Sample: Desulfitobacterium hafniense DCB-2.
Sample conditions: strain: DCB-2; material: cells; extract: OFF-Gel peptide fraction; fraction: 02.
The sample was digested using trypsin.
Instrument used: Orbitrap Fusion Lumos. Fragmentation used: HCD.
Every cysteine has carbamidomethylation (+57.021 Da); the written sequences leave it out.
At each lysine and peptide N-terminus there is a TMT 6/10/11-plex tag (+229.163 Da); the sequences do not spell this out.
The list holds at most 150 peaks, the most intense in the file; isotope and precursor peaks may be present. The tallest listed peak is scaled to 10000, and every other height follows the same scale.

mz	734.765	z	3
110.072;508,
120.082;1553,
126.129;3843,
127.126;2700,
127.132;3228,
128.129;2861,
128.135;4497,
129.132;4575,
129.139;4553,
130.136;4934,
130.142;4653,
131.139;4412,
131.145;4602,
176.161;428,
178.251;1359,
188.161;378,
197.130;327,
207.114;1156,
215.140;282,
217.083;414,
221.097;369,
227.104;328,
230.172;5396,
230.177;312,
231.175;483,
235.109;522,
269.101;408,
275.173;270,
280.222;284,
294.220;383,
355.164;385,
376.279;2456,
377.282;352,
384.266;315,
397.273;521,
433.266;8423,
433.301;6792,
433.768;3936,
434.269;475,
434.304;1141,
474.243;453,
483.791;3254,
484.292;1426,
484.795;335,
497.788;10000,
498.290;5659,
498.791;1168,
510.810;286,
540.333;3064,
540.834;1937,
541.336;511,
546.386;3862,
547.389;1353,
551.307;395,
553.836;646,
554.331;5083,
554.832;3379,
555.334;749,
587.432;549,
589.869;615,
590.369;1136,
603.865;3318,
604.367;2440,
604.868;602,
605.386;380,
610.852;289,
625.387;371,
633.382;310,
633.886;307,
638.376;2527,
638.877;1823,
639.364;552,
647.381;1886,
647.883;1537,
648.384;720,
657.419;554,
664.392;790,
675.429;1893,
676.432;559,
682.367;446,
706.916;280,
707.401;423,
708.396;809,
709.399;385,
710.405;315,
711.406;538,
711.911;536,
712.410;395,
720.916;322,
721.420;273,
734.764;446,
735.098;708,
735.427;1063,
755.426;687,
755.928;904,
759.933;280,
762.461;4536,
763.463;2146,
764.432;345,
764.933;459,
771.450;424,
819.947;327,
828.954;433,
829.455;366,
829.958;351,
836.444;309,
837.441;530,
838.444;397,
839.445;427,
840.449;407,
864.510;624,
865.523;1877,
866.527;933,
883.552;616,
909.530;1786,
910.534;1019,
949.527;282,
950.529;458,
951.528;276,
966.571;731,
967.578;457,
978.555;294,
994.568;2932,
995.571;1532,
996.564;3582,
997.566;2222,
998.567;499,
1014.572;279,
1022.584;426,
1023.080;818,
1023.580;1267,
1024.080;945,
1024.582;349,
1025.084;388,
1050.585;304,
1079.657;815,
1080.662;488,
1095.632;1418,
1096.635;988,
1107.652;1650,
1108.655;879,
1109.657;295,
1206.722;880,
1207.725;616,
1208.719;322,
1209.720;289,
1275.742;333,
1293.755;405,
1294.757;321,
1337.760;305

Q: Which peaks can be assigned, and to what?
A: 120.082 -> immonium F | 126.129 -> tag reporter | 127.126 -> tag reporter | 127.132 -> tag reporter | 128.129 -> tag reporter | 128.135 -> tag reporter | 129.132 -> tag reporter | 129.139 -> tag reporter | 130.136 -> tag reporter | 130.142 -> tag reporter | 131.139 -> tag reporter | 131.145 -> tag reporter | 207.114 -> int. SF-28 | 217.083 -> int. SE | 230.172 -> whole tag | 231.175 -> whole tag iso1 | 235.109 -> int. SF | 294.220 -> b1^2+ | 376.279 -> y1 | 377.282 -> y1 iso1 | 433.266 -> b3^2+ | 433.301 -> y2 | 433.768 -> b3^2+ iso1 | 434.269 -> b3^2+ iso2 | 434.304 -> y2 iso1 | 497.788 -> b4^2+ | 498.290 -> b4^2+ iso1 | 498.791 -> b4^2+ iso2 | 546.386 -> y3 | 547.389 -> y3 iso1 | 554.331 -> b5^2+ | 554.832 -> b5^2+ iso1 | 555.334 -> b5^2+ iso2 | 587.432 -> b1 | 603.865 -> b6^2+ | 604.367 -> b6^2+ iso1 | 604.868 -> b6^2+ iso2 | 638.376 -> b7-18^2+ | 638.877 -> b7-18^2+ iso1 | 647.381 -> b7^2+ | 647.883 -> b7^2+ iso1 | 648.384 -> b7^2+ iso2 | 657.419 -> y4-18 | 675.429 -> y4 | 676.432 -> y4 iso1 | 720.916 -> b8^2+ | 721.420 -> b8^2+ iso1 | 734.764 -> prec^3+ | 735.098 -> prec^3+ iso1 | 735.427 -> prec^3+ iso2 | 755.426 -> b9-18^2+ | 755.928 -> b9-18^2+ iso1 | 762.461 -> y5 | 763.463 -> y5 iso1 | 764.432 -> b9^2+ | 764.933 -> b9^2+ iso1 | 819.947 -> b10-18^2+ | 828.954 -> b10^2+ | 829.455 -> b10^2+ iso1 | 829.958 -> b10^2+ iso2 | 865.523 -> b3 | 866.527 -> b3 iso1 | 909.530 -> y6 | 910.534 -> y6 iso1 | 966.571 -> a4 | 967.578 -> a4 iso1 | 978.555 -> y7-18 | 994.568 -> b4 | 995.571 -> b4 iso1 | 996.564 -> y7 | 997.566 -> y7 iso1 | 998.567 -> y7 iso2 | 1079.657 -> a5 | 1080.662 -> a5 iso1 | 1095.632 -> y8 | 1096.635 -> y8 iso1 | 1107.652 -> b5 | 1108.655 -> b5 iso1 | 1109.657 -> b5 iso2 | 1206.722 -> b6 | 1207.725 -> b6 iso1 | 1208.719 -> b6 iso2 | 1209.720 -> b6 iso3 | 1275.742 -> b7-18 | 1293.755 -> b7 | 1294.757 -> b7 iso1 | 1337.760 -> y10

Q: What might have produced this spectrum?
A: {"KYDEIVSFSELGK": 0.99}